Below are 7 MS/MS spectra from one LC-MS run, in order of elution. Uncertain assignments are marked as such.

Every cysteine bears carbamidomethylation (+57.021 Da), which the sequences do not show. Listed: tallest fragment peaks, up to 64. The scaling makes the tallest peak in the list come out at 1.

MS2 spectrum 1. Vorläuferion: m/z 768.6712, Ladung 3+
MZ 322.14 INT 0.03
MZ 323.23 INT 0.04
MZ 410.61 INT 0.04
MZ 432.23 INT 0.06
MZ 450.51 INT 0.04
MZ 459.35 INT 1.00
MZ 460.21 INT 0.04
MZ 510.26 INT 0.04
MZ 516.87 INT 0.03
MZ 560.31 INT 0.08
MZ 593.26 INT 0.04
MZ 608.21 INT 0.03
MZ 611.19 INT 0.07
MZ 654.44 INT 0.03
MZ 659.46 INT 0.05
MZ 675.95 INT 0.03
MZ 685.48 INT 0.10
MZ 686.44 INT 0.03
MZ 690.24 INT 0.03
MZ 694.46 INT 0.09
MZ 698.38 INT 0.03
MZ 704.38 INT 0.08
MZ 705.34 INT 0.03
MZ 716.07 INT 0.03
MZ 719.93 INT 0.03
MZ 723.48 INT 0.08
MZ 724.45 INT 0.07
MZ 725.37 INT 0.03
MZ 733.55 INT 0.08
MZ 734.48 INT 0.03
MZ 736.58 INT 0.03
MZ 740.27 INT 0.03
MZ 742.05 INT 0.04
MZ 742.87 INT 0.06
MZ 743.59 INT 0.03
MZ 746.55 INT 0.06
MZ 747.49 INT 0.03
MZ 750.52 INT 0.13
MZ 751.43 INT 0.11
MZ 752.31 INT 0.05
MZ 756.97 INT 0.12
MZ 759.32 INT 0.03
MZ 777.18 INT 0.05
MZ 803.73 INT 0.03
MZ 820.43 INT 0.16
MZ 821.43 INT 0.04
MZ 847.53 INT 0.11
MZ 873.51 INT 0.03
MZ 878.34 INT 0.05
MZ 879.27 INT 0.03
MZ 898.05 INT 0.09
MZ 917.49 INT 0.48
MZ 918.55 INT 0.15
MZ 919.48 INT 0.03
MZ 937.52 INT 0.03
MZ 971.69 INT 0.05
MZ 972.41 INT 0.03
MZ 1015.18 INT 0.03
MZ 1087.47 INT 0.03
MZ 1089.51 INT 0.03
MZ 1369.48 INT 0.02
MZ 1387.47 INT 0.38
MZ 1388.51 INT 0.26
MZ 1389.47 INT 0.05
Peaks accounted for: 432.23 y4, 560.31 y5, 723.48 y6, 820.43 y7, 917.49 y8, 459.35 y8²⁺, 1089.51 y10, 847.53 y15²⁺, 898.05 y16²⁺, 1015.18 y18²⁺, 510.26 b5, 611.19 b6, 698.38 b7, 972.41 b9, 1087.47 b10, 608.21 b11²⁺, 1387.47 b13, 694.46 b13²⁺, 742.87 b14²⁺, 593.26 b6-H2O, 1369.48 b13-H2O, 685.48 b13-H2O²⁺, 821.43 y7+i, 918.55 y8+i, 1388.51 b13+i
Possible peptides:
  AGFSFTSCNDQGDPPYQGTVR - 0.99
Precursor error: +0.2 ppm | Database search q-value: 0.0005

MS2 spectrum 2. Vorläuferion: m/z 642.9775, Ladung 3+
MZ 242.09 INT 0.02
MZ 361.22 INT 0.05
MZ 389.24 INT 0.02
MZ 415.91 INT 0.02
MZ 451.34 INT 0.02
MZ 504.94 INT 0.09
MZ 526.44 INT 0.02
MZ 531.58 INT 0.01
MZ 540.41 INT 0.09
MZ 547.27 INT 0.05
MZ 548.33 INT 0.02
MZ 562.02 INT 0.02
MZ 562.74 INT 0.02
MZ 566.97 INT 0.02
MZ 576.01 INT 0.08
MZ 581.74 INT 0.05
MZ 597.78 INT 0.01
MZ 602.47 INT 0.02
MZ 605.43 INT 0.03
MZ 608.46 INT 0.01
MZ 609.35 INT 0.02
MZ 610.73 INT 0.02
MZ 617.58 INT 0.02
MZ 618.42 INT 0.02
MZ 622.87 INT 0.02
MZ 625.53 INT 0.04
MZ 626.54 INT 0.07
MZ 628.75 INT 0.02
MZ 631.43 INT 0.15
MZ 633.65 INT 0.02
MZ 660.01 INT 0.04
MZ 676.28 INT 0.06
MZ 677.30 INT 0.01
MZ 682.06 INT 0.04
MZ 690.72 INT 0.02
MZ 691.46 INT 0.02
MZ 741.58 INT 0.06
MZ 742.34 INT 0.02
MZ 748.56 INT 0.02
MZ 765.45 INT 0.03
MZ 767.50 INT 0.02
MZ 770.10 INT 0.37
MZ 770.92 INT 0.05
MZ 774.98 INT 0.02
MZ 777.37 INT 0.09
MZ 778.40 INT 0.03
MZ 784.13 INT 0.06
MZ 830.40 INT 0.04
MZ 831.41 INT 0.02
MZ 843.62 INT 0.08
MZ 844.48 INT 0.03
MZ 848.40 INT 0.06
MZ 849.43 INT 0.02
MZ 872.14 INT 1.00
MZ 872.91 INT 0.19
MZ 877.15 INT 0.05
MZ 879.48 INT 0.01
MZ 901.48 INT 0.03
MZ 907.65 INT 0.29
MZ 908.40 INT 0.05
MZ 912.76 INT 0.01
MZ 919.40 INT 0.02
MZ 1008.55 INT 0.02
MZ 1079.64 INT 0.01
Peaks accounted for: -
Possible peptides: no reliable match

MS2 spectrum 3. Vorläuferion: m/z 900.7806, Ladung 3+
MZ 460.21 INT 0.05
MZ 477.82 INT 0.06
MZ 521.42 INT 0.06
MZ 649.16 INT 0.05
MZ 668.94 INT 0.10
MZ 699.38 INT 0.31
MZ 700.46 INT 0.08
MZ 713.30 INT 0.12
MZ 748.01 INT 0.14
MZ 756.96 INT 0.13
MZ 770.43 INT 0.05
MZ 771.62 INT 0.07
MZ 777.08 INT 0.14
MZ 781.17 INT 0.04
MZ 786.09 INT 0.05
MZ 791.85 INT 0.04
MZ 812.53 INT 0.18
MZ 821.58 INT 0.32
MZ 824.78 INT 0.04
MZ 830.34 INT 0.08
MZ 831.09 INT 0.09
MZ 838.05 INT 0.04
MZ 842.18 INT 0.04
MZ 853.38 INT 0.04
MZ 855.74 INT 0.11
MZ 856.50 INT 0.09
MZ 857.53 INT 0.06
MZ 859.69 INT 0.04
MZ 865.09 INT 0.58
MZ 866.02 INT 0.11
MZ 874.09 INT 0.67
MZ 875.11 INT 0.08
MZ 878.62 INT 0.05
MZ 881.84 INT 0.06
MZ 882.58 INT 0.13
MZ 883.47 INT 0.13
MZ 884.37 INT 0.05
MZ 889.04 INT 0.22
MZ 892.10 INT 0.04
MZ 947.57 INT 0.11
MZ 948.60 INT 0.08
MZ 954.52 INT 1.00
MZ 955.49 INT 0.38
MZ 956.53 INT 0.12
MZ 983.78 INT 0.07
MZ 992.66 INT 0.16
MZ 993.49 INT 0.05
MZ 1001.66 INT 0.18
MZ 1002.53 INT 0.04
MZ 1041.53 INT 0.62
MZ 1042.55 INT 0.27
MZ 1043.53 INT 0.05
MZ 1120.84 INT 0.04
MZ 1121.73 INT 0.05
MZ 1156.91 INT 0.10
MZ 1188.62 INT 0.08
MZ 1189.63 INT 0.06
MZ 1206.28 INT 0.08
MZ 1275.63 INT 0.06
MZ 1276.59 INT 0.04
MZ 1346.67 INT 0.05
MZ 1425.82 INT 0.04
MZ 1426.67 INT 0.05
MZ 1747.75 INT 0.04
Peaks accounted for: 460.21 y4, 699.38 y7, 770.43 y8, 1041.53 y11, 521.42 y11²⁺, 1188.62 y12, 1275.63 y13, 1346.67 y14, 947.57 y19²⁺, 791.85 y24³⁺, 1425.82 b14, 713.30 b14²⁺, 756.96 b15²⁺, 830.34 b16²⁺, 1001.66 b20²⁺, 1156.91 b24²⁺, 1206.28 b25²⁺, 668.94 b13-H2O²⁺, 748.01 b15-H2O²⁺, 821.58 b16-H2O²⁺, 992.66 b20-H2O²⁺, 865.09 b17-H2O²⁺ or y18-H2O²⁺, 874.09 y18²⁺ or b17²⁺, 954.52 y10 or b9, 700.46 y7+i, 1042.55 y11+i, 1189.63 y12+i, 1276.59 y13+i
Possible peptides:
  EVVHLATGM[+15.9949]AETVASFSPSAPAAAVDR - 0.99
Precursor error: -0.9 ppm | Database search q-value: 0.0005

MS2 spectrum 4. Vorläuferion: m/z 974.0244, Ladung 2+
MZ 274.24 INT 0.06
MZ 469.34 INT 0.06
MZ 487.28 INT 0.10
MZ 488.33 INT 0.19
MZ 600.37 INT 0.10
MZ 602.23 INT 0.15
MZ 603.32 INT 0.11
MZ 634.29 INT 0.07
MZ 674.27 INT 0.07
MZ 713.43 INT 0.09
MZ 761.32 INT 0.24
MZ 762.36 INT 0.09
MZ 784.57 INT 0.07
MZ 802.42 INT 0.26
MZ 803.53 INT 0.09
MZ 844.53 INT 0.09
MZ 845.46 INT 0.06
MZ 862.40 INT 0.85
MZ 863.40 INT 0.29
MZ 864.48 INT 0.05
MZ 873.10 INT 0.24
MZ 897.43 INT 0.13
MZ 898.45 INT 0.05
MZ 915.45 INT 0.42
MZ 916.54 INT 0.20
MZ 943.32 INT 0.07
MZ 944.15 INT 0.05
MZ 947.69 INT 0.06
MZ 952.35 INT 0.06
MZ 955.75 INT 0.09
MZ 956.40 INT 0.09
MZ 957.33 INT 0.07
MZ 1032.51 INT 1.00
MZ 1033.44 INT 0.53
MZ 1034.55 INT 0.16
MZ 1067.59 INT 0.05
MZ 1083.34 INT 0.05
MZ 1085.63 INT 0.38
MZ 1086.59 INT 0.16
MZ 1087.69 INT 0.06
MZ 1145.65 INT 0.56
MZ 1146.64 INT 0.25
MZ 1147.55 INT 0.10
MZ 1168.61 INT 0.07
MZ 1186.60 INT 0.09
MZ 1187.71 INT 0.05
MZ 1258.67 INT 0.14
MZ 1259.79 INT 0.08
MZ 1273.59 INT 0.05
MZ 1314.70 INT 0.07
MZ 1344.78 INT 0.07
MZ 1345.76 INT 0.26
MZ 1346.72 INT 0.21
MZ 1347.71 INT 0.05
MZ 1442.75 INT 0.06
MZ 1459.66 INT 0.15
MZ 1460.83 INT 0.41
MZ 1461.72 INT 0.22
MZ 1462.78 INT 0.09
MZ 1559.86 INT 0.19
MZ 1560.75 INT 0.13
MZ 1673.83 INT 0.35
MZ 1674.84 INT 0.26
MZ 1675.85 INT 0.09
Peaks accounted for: 274.24 y2, 488.33 y4, 603.32 y5, 674.27 y6, 761.32 y7, 862.40 y8, 1032.51 y10, 1145.65 y11, 1258.67 y12, 1345.76 y13, 1460.83 y14, 1559.86 y15, 844.53 y16²⁺, 873.10 y17²⁺, 487.28 b5, 602.23 b6, 802.42 b8, 915.45 b9, 1085.63 b11, 1186.60 b12, 1273.59 b13, 1344.78 b14, 1459.66 b15, 1673.83 b17, 469.34 b5-H2O, 784.57 b8-H2O, 897.43 b9-H2O, 1067.59 b11-H2O, 1168.61 b12-H2O, 762.36 y7+i, 803.53 b8+i, 863.40 y8+i, 916.54 b9+i, 1033.44 y10+i, 1086.59 b11+i, 1146.64 y11+i, 1187.71 b12+i, 1259.79 y12+i, 1346.72 y13+i, 1461.72 y14+i, 1560.75 y15+i, 1674.84 b17+i
Possible peptides:
  TTGKVDSLLGITSADVDVR - 0.99
Precursor error: +1.1 ppm | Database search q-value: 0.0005

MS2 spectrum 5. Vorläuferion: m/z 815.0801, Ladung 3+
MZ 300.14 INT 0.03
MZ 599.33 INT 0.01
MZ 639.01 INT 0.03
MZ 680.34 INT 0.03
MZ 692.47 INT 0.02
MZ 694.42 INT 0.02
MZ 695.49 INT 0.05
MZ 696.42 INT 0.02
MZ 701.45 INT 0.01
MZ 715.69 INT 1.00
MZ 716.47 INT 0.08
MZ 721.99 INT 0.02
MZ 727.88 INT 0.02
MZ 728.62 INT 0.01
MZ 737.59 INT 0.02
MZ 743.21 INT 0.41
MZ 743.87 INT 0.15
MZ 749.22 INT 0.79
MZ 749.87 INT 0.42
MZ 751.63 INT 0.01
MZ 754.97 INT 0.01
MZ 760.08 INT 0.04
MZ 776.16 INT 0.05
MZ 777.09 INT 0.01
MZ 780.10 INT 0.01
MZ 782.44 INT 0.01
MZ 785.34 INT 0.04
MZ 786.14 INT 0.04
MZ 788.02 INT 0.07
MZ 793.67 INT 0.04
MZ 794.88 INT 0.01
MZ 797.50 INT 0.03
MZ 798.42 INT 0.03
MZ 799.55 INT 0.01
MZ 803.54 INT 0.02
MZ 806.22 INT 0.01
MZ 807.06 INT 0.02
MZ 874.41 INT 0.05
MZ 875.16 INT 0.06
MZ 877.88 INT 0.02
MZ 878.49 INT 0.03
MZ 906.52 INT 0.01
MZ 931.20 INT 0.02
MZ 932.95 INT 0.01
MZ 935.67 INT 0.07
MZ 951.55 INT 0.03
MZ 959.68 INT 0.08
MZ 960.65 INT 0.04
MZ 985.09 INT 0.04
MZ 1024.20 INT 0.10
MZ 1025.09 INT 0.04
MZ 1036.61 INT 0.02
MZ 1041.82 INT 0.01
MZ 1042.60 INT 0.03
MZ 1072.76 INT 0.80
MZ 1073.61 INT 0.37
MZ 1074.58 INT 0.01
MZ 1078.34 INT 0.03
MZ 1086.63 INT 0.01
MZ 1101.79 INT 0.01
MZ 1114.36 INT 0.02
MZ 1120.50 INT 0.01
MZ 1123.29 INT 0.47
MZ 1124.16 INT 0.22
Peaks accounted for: 639.01 y10²⁺, 695.49 y11²⁺, 760.08 y12²⁺, 874.41 y14²⁺, 959.68 y16²⁺, 1024.20 y17²⁺, 1072.76 y18²⁺, 715.69 y18³⁺, 1123.29 y19²⁺, 749.22 y19³⁺, 300.14 b3
Possible peptides:
  VVTPEGINDELRPWM[+15.9949]TMSVPR - 0.70
  VVTPEGINDELRPWMTM[+15.9949]SVPR - 0.25
The doubt is over which residue is modified.

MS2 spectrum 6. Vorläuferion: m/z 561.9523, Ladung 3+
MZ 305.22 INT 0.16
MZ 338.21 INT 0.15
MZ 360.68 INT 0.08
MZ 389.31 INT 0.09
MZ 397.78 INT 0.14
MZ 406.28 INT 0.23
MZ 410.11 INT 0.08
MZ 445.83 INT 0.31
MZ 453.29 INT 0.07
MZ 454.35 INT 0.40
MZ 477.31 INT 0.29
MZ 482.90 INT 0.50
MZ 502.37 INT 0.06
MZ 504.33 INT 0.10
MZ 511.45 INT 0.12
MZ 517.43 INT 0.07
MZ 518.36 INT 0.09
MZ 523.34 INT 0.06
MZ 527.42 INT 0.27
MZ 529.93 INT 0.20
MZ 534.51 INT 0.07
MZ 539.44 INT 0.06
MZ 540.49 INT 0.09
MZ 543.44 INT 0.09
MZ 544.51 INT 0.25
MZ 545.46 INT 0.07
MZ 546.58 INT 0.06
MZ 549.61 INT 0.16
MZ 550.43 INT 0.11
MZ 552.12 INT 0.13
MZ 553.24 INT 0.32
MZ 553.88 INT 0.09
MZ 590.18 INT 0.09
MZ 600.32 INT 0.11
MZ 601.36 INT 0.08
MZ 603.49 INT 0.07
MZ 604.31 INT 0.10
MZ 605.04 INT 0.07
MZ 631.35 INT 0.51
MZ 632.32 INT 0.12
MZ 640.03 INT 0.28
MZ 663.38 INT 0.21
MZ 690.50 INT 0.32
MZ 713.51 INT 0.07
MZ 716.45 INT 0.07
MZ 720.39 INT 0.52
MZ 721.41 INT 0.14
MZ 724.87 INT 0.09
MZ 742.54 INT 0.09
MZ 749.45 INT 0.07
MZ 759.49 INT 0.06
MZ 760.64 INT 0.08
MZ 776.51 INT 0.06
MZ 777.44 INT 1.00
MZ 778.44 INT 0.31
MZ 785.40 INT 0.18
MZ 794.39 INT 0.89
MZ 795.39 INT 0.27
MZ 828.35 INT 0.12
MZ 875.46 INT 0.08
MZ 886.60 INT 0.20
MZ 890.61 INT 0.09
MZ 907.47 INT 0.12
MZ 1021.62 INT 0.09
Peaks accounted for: 305.22 y3, 406.28 y4, 477.31 y5, 663.38 y6, 720.39 y7, 360.68 y7²⁺, 777.44 y8, 890.61 y9, 445.83 y9²⁺, 527.42 y10²⁺, 631.35 b6, 794.39 b7, 907.47 b8, 454.35 b8²⁺, 482.90 b9²⁺, 1021.62 b10, 511.45 b10²⁺, 604.31 b11²⁺, 640.03 b12²⁺, 690.50 b13²⁺, 759.49 y8-H2O, 502.37 b10-H2O²⁺, 724.87 b14-H2O²⁺, 389.31 y8²⁺ or y4-NH3, 518.36 b5 or y10-H2O²⁺, 632.32 b6+i, 721.41 y7+i, 778.44 y8+i, 795.39 b7+i
Possible peptides:
  M[+15.9949]GIEAIYLGGWATSAK - 0.99
Precursor error: +0.8 ppm | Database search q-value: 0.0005

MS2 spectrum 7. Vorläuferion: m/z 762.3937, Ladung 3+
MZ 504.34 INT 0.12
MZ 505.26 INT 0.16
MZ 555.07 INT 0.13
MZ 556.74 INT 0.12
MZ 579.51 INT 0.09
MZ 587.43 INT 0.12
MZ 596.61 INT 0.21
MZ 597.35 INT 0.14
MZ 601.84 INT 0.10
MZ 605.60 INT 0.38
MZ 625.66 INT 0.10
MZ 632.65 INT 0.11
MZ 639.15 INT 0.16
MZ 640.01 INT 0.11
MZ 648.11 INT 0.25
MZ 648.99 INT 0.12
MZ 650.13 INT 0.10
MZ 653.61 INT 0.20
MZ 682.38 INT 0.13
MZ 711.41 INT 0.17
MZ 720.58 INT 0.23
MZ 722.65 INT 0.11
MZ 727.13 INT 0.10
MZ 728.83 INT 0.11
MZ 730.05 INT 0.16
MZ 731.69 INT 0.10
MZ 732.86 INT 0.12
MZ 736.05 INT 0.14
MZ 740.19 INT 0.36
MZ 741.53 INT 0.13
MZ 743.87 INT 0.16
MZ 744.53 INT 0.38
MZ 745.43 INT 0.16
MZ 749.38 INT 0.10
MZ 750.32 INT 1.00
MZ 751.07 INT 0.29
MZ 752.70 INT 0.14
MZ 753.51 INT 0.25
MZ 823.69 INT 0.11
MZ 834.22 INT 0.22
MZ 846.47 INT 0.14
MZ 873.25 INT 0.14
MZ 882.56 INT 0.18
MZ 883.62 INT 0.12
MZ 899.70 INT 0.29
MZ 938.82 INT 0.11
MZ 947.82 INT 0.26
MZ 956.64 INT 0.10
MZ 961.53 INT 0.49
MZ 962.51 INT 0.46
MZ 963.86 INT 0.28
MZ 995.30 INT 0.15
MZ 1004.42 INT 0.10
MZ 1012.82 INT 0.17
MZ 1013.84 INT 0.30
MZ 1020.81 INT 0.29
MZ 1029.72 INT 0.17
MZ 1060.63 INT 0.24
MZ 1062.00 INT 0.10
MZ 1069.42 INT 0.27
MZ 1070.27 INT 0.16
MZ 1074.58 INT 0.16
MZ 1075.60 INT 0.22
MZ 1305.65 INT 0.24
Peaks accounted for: -
Possible peptides: none found

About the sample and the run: Source species: Mycobacterium tuberculosis variant bovis BCG. Vesicle proteins (10 µg) separated by 12% SDS-PAGE, Coomassie stained, 4 gel pieces per lane excised, reduced, alkylated, trypsin in-gel digested; nanoLC-MS/MS on Orbitrap Velos Pro with Advance UHPLC. Recorded for this sample: strain: BCG; material: membrane vesicles; extract: SDS-PAGE in-gel tryptic digest. The enzyme used for digestion was trypsin. The experiment used LTQ Orbitrap Velos Pro as its mass spectrometer. Expect fragment mass errors of up to 0.5 m/z.